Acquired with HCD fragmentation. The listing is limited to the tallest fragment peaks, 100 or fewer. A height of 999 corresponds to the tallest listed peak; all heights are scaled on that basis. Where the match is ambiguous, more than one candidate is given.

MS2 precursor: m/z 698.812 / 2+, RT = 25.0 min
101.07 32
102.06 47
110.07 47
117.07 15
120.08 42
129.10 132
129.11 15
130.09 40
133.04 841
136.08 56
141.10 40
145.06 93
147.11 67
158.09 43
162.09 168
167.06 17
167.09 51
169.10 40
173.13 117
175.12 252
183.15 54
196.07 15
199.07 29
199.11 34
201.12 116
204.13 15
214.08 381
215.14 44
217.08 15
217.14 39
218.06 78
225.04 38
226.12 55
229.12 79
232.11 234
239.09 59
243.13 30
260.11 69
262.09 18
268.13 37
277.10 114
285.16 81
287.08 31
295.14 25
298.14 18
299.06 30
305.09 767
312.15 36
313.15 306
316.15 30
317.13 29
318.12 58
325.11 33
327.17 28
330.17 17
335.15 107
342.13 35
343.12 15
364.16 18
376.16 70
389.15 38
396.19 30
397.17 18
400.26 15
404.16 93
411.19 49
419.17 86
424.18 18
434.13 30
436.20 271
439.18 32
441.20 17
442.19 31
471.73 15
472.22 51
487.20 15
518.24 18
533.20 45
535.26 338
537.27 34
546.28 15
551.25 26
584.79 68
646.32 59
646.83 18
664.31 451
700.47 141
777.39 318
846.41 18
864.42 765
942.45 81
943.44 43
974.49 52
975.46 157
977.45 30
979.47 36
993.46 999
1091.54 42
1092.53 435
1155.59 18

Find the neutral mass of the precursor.
1395.609 Da, found by subtracting 1.00728 from the m/z and multiplying the difference by 2.

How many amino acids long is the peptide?
It contains 12 residues.

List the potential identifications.
SGC[+57.0215]VESLEVTC[+57.0215]R
Match probability: 99%

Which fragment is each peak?
102.06 → Imm-E
117.07 → a2
129.11 → Imm-R
133.04 → Imm-C(cam)
145.06 → b2
158.09 → y1-NH3
173.13 → SL-CO internal
175.12 → y1
199.07 → ES-H2O internal
201.12 → SL internal
215.14 → LE-CO internal
217.08 → ES internal
218.06 → GC[+57.0215] internal
229.12 → VE internal
232.11 → C[+57.0215]V-CO internal
243.13 → LE internal
260.11 → C[+57.0215]V internal
262.09 → TC[+57.0215] internal
277.10 → a3
287.08 → b3-H2O
298.14 → VES-H2O internal
305.09 → b3
312.15 → ESL-H2O internal
316.15 → VES internal
317.13 → GC[+57.0215]V internal
318.12 → y2-NH3
330.17 → ESL internal
335.15 → y2
376.16 → a4
389.15 → C[+57.0215]VE internal
404.16 → b4
419.17 → y3-NH3
436.20 → y3
518.24 → y4-NH3
533.20 → b5
535.26 → y4
664.31 → y5
777.39 → y6
846.41 → y7-H2O
864.42 → y7
975.46 → y8-H2O
993.46 → y8
1092.53 → y9

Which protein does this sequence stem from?
Glutamine--tRNA ligase (QARS1, P47897), residues 655 to 666.

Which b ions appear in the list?
b2, b3, b4 and b5.

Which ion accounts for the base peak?
That's y8 at m/z 993.46, in other words the last 8 residues (ESLEVTCR), charge 1+.

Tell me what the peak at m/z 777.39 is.
m/z 777.39 is identified as y6, representing the last 6 residues (LEVTCR), charge 1+.